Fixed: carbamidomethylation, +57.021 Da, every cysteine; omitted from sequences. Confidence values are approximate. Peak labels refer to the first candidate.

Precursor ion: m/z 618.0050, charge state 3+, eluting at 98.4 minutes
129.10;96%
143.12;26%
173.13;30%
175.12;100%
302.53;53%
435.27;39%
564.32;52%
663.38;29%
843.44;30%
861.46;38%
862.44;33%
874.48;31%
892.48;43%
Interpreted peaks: y1 = 175.12; y3 = 435.27; y4 = 564.32; y5 = 663.38; b7-H2O = 843.44; b7 = 861.46; y8-H2O = 874.48; y8 = 892.48
Proposed peptide: LDRFDLTVGTAVEFLR 45%; else IDRFDLTVGTAVEFLR 45%
The I/L forms fit the peaks equally well.

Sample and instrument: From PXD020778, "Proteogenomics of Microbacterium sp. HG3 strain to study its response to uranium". Organism(s): Microbacterium sp. Experimental condition: strain: HG3. Proteolysis: trypsin. Acquisition instrument: Q Exactive HF.